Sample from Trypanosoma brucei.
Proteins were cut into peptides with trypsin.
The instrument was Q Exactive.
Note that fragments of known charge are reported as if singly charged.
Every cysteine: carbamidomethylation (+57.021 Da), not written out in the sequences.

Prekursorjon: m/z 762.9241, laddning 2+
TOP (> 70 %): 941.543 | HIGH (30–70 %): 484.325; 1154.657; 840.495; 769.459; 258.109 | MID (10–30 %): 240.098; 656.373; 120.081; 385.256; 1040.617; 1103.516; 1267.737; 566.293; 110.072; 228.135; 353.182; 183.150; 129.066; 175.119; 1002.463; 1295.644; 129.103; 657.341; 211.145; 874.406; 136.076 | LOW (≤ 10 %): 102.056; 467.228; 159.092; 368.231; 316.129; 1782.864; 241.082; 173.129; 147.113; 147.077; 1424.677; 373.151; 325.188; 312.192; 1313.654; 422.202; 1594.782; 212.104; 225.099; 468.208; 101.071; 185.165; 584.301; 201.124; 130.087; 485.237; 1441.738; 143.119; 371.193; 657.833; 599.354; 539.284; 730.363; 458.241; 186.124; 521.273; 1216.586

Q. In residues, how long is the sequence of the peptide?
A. It contains 14 residues.

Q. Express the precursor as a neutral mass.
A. Result 1523.834 Da; calc: (m/z − 1.00728) × 2.

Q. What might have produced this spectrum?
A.
#1 EQLNVTALGDVPLR (very strong, 99%)

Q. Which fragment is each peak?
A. y9 at 941.543; y4 at 484.325; y11 at 1154.657; y8 at 840.495; y7 at 769.459; b2 at 258.109; b2-H2O at 240.098; y6 at 656.373; y3 at 385.256; y10 at 1040.617; y12 at 1267.737; b5-H2O at 566.293; int(LN) at 228.135; b3-H2O at 353.182; int(PL-CO) at 183.150; y1 at 175.119; int(PL) at 211.145; a1 at 102.056; b4-H2O at 467.228; y3-NH3 at 368.231; b2-NH3 at 241.082; int(VT-CO) at 173.129; b4-NH3 at 468.208; immonium Q at 101.071; b5 at 584.301; int(VT) at 201.124; b4 at 485.237; b3 at 371.193; y5 at 599.354

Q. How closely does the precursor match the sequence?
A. +1.9 ppm, based on a calculated m/z of 762.9227.